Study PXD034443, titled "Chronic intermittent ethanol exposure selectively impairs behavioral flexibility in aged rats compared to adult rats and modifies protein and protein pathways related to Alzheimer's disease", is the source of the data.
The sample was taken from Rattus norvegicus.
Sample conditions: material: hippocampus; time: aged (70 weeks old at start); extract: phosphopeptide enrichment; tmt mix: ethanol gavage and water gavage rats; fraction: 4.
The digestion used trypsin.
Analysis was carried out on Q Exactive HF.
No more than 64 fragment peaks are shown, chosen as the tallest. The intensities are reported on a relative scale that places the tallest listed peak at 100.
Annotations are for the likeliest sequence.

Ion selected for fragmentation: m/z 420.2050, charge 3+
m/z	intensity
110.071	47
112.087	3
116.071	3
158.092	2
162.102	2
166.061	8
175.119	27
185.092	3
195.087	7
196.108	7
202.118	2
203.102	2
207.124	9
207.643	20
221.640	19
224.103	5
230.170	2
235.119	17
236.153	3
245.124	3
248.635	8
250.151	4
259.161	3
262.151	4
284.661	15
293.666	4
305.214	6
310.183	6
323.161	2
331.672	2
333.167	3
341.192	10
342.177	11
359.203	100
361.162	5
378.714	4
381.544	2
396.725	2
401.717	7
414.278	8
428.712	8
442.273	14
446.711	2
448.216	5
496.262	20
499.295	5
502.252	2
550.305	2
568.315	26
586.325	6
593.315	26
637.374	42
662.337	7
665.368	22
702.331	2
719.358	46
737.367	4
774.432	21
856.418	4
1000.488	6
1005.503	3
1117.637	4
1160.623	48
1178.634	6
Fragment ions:
* 110.071 = Imm-H
* 112.087 = Imm-R-NH3
* 158.092 = y1-NH3
* 175.119 = y1
* 185.092 = internal PS
* 207.124 = internal PH-CO
* 221.640 = b1^2+
* 235.119 = internal PH
* 245.124 = y2-NH3
* 248.635 = y4^2+
* 250.151 = b2^2+
* 262.151 = y2
* 284.661 = b3-H3PO4^2+
* 305.214 = cleaved tag
* 331.672 = y6-H3PO4^2+
* 341.192 = y3-H2O
* 342.177 = y3-NH3
* 359.203 = y3
* 401.717 = b5-H3PO4^2+
* 414.278 = a1
* 442.273 = b1
* 496.262 = y4
* 499.295 = b2
* 568.315 = b3-H3PO4
* 593.315 = y5
* 662.337 = y6-H3PO4
* 665.368 = b4-H3PO4
* 719.358 = y7-H3PO4
Candidates, best first:
1) (tmtpro)-HGS(ph)PHPSR 99%
Modified residues: a TMTpro tag on the N-terminus and phosphorylation on S3 | Mass error: -0.7 ppm | Bonds covered: 7 of 7 | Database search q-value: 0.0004 | Protein's organism: Rattus norvegicus | Residues whose order the peaks leave open: none